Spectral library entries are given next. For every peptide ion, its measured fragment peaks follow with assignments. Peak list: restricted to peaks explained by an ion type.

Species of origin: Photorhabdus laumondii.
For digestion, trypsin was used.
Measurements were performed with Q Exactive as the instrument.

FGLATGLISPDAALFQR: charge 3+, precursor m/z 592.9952
175.119 41.6 (y1)
205.098 15.1 (b2)
284.124 23.1 (int. PDA)
284.198 29.7 (int. GLI)
286.150 9.6 (y2-NH3)
300.119 15.6 (int. SPD)
303.178 14.0 (y2)
318.182 16.3 (b3)
355.160 9.7 (int. PDAA)
450.247 74.8 (y3)
459.246 69.4 (y8^2)
502.762 12.0 (y9^2)
529.279 17.5 (b6-H2O)
547.287 11.8 (b6)
563.331 61.4 (y4)
632.383 17.6 (a7)
634.369 55.2 (y5)
642.363 26.2 (b7-H2O)
660.375 36.4 (b7)
705.405 60.5 (y6)
820.432 62.9 (y7)
917.487 100.0 (y8)
1004.516 44.6 (y9)
1117.593 9.6 (y10)
Assignment confidence: secure, 99%

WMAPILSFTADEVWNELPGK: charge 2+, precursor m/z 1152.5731
159.092 15.6 (immonium W)
169.097 6.3 (int. AP)
183.149 22.9 (int. PI-CO)
204.135 9.5 (y2)
211.144 23.9 (int. PI)
282.181 11.4 (int. API)
283.178 5.2 (y3-H2O)
290.132 20.4 (a2)
301.187 100.0 (y3)
318.127 29.0 (b2)
324.228 18.2 (int. PIL)
344.144 5.6 (int. DEV)
389.164 18.4 (b3)
395.265 8.3 (int. APIL)
411.262 6.9 (int. PILS)
413.222 3.7 (int. MAPI)
414.272 16.4 (y4)
430.171 3.6 (int. WNE)
486.218 3.9 (b4)
571.308 4.5 (a5)
599.303 8.7 (b5)
657.358 14.0 (y6)
684.393 3.8 (a6)
712.390 11.1 (b6)
843.438 19.6 (y7)
844.455 7.8 (y7 isotope)
942.507 7.8 (y8)
949.491 3.6 (y17-H2O^2)
958.495 8.6 (y17^2)
1071.548 8.6 (y9)
1186.576 13.0 (y10)
1257.611 15.1 (y11)
1358.663 24.4 (y12)
1505.728 19.2 (y13)
1574.759 4.6 (y14-H2O)
1592.764 34.8 (y14)
1705.845 18.4 (y15)
1818.940 4.1 (y16)
1915.994 15.1 (y17)
1987.024 5.2 (y18)
Assignment confidence: secure, 99%